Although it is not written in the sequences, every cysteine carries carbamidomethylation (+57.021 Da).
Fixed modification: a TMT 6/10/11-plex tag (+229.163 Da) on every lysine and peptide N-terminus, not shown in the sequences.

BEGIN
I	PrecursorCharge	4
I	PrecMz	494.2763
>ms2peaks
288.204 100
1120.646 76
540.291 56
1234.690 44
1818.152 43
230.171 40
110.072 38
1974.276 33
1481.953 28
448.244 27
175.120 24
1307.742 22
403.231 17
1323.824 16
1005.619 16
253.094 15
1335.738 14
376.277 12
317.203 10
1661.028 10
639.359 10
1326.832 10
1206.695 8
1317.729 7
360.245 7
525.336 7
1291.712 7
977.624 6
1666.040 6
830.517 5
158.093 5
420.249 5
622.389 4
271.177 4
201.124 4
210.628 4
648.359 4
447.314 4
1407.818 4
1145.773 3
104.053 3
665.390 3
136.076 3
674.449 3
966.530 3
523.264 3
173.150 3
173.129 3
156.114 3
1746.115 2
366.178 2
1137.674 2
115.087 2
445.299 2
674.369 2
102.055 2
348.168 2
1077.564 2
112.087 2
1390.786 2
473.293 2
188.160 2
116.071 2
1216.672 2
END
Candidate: SMLSKDNTVHDLR
Certainty: confident
Chemical formula: C78[13C]8H146N22[15N]2O26S
Mass error: -0.5 ppm
Matched intensity: 70%
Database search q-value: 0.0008
Measured neutral mass: 1973.076 Da
Fragment annotation:
175.120: y1
288.204: y2
403.231: y3
540.291: y4
639.359: y5
317.203: b1
448.244: b2
648.359: b4
1005.619: b5
1120.646: b6
1234.690: b7
1335.738: b8
158.093: y1-17
271.177: y2-17
523.264: y4-17
1216.672: b7-18
1317.729: b8-18
420.249: a2
977.624: a5
1206.695: a7
1307.742: a8
173.129: int LS-28
201.124: int LS
253.094: int HD
366.178: int HDL
445.299: int SK
473.293: int KD
674.369: int SKDN
104.053: M immonium
110.072: H immonium
112.087: R-17 immonium
230.171: intact tag

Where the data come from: Taxonomy: Homo sapiens. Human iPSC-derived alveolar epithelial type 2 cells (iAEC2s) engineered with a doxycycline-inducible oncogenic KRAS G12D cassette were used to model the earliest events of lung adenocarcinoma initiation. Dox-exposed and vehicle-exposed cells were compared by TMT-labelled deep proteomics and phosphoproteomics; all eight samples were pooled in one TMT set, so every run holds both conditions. Sample conditions: strain: iPSC line with NKX2-1 GFP and SFTPC tdTomato reporters; material: iPSC-derived alveolar epithelial type 2 cells; genotype: doxycycline-inducible KRAS G12D in AAVS1; extract: whole proteome; tmt mix: doxycycline vs vehicle. Proteolysis was carried out with trypsin. Instrument for these spectra: Q Exactive HF-X. These are deconvoluted peaks, so an ion of higher charge, the precursor included, can appear at its 1+ m/z.